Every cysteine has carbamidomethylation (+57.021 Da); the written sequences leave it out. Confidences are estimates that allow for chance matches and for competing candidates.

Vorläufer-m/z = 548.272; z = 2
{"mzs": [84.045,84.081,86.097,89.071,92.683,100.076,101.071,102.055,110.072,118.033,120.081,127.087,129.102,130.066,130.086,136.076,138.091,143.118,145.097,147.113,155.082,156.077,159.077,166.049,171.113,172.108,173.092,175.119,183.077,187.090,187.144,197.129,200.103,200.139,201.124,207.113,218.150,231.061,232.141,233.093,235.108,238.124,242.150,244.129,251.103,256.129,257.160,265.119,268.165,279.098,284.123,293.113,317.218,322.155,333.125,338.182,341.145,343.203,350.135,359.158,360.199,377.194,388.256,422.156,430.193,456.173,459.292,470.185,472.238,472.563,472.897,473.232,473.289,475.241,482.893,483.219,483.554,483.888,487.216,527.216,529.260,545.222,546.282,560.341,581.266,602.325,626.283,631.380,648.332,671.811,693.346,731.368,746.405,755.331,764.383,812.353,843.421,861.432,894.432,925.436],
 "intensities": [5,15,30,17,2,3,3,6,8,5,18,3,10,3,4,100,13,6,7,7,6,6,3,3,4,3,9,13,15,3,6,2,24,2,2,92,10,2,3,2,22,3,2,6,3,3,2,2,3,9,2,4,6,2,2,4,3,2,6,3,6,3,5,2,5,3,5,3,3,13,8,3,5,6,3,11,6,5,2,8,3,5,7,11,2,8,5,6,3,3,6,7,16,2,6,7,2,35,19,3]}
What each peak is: 147.113 -> y1, 218.150 -> y2, 317.218 -> y3, 388.256 -> y4, 459.292 -> y5, 560.341 -> y6, 631.380 -> y7, 746.405 -> y8, 861.432 -> y9, 235.108 -> b2, 350.135 -> b3, 129.102 -> y1-H2O, 130.086 -> y1-NH3, 200.139 -> y2-H2O, 201.124 -> y2-NH3, 843.421 -> y9-H2O, 207.113 -> a2, 242.150 -> internal-AAV, 244.129 -> internal-ATA, 359.158 -> internal-N[Deamidated]ATA, 84.081 -> immonium K-NH3, 136.076 -> immonium Y
Match: AYDN[Deamidated]ATAAVAK
Assignment confidence: confident, 99%
Alternatives: none in contention
Backbone bonds with an ion: 9 of 10
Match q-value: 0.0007
Precursor neutral mass: 1094.529 Da

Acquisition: Experimental condition: method: data-dependent acquisition. The proteins underwent trypsin digestion. Fragmentation type: HCD.